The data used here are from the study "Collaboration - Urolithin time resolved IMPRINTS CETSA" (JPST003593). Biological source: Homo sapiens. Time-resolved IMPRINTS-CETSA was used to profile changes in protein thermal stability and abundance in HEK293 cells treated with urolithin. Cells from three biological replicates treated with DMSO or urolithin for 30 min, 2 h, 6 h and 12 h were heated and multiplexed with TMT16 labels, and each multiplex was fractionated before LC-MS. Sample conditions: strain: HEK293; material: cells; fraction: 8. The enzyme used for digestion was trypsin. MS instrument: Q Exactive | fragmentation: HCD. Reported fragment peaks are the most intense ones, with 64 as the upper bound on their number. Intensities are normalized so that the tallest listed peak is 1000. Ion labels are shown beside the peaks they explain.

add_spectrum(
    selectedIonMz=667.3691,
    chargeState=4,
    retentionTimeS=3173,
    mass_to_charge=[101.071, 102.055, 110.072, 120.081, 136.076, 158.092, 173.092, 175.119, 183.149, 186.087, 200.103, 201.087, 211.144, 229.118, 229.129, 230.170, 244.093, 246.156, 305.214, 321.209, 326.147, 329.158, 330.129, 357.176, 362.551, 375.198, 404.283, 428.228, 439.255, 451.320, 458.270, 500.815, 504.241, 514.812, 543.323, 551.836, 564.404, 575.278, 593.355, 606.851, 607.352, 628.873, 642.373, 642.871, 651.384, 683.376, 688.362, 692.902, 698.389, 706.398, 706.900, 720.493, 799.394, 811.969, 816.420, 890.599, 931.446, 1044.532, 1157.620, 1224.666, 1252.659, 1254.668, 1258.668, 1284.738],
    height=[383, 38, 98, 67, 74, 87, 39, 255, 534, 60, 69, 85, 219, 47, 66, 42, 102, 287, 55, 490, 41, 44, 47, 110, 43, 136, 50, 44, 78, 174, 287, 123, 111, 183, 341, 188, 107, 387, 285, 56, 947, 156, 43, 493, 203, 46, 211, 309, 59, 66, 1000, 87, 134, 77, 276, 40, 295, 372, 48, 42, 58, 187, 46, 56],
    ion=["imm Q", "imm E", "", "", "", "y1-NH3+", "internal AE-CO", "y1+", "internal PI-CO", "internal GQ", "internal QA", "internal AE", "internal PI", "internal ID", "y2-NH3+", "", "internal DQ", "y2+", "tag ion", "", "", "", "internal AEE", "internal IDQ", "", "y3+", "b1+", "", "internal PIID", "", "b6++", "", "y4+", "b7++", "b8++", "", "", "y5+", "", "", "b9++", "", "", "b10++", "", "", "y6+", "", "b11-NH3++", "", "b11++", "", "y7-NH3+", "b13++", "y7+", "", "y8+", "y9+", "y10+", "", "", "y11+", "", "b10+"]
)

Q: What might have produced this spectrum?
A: (tmtpro)-VGRPSNIGQAQPIIDQLAEEAR
Estimated confidence: 99%